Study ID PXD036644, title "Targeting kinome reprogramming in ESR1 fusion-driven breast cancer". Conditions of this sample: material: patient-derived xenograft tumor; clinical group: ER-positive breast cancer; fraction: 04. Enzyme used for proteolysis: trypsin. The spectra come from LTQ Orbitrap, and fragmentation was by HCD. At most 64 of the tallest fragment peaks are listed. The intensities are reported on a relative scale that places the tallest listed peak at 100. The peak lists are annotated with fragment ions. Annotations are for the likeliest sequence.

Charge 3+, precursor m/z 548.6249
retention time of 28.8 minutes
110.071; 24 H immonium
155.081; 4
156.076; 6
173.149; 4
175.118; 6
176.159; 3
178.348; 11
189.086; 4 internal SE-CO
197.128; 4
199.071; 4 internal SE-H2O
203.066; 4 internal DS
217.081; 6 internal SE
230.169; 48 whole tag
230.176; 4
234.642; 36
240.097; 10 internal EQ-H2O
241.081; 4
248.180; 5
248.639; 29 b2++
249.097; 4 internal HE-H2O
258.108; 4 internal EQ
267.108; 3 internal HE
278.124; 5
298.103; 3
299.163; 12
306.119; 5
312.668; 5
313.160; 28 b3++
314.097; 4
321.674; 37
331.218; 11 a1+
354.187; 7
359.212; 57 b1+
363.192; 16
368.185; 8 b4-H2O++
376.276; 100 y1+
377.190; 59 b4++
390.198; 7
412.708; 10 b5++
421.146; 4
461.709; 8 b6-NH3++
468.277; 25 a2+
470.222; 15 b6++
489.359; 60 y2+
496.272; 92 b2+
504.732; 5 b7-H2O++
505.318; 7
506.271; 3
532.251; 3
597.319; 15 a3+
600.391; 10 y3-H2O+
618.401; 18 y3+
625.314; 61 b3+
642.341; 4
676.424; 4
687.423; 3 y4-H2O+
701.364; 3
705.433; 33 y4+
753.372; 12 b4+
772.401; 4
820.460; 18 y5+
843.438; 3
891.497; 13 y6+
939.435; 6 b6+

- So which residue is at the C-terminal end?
  K, lysine.

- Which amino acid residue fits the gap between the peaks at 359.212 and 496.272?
  Subtraction gives 137.060, which matches the residue mass of histidine (H) (137.059).

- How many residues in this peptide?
  It has 10 residues.

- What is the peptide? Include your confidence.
  (+229.16)-EHEQADSEIK(+229.16)
Match confidence: 99%

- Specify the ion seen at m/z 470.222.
  m/z 470.222 is identified as b6++, representing the first 6 residues (EHEQAD), charge 2+.